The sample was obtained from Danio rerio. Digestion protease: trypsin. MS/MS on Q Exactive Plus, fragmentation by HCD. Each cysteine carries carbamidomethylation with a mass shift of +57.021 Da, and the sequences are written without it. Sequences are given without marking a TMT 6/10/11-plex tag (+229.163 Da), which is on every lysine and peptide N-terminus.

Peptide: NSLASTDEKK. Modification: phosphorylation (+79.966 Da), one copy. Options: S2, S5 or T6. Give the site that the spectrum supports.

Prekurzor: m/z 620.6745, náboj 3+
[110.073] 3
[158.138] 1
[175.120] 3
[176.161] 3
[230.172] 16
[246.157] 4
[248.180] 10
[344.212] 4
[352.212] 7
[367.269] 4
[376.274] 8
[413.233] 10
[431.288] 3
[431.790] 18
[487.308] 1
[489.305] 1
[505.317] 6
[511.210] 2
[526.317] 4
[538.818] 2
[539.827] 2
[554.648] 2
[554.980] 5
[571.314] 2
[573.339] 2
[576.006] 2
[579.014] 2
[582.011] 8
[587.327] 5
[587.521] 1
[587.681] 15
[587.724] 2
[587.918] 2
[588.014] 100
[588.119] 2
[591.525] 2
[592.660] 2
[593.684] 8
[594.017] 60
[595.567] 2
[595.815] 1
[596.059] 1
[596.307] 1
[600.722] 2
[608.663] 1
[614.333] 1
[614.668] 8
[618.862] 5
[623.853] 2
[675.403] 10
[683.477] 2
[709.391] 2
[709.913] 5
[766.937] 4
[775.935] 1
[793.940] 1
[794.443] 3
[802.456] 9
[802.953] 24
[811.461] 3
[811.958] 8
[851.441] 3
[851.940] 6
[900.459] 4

Placement on S2 fits b2 at 511.210, y7 2+ at 618.862 and y8 2+ at 675.403; placement on S5 does not. When tested against y5 2+ at 539.827, y7 2+ at 618.862 and y8 2+ at 675.403, the placement at S2 holds and the placement at T6 does not. Site: S2. Peptide: NS[+79.9663]LASTDEKK.

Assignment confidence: 99%
Fragment ions: 230.172 = whole tag; 344.212 = b1; 367.269 = y2 2+; 376.274 = y1; 413.233 = b2-H3PO4; 431.790 = y3 2+; 487.308 = int(EK); 489.305 = y4 2+; 511.210 = b2; 526.317 = b3-H3PO4; 539.827 = y5 2+; 588.014 = parent-H3PO4 3+; 614.668 = parent-H2O 3+; 618.862 = y7 2+; 675.403 = y8 2+; 709.913 = y9-H3PO4 2+; 900.459 = b7-H3PO4